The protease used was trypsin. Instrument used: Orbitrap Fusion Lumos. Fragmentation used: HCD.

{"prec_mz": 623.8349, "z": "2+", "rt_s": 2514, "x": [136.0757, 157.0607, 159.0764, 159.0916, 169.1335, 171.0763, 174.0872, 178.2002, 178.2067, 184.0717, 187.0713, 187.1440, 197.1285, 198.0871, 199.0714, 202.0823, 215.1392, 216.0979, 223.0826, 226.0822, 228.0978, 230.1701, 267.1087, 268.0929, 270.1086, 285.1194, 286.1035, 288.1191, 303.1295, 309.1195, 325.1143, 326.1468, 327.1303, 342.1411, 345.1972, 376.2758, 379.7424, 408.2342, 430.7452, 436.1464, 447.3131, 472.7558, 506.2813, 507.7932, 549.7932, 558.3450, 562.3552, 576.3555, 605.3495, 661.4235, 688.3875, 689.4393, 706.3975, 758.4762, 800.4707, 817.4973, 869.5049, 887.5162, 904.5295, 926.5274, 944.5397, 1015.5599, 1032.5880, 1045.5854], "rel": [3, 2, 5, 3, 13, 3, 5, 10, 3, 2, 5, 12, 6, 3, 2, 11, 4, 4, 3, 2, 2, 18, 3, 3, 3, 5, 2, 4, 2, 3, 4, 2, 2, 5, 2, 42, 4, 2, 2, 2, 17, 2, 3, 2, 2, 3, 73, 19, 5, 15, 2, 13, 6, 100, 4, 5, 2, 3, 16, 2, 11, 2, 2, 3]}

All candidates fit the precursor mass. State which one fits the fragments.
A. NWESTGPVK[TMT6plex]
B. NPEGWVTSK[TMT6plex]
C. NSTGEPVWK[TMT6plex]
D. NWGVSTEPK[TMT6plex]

(C)
In terms of matched b and y ions, the counts are 2 for A, 1 for B, 10 for C and 1 for D.

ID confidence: very strong
Peaks accounted for: 758.4762 is y4, 562.3552 is y2, 376.2758 is y1, 230.1701 is intact tag, 661.4235 is y3, 169.1335 is int PV-CO, 944.5397 is y6, 202.0823 is b2, 197.1285 is int PV, 187.0713 is int GE, 342.1411 is b4-H2O, 174.0872 is a2, 159.0764 is int TG, 285.1194 is b3-H2O, 288.1191 is int TGE, 379.7424 is y4++, 1045.5854 is y7, 159.0916 is W immonium, 887.5162 is y5, 270.1086 is int TGE-H2O, 286.1035 is b3-NH3, 184.0717 is b2-H2O, 869.5049 is y5-H2O, 303.1295 is b3, 926.5274 is y6-H2O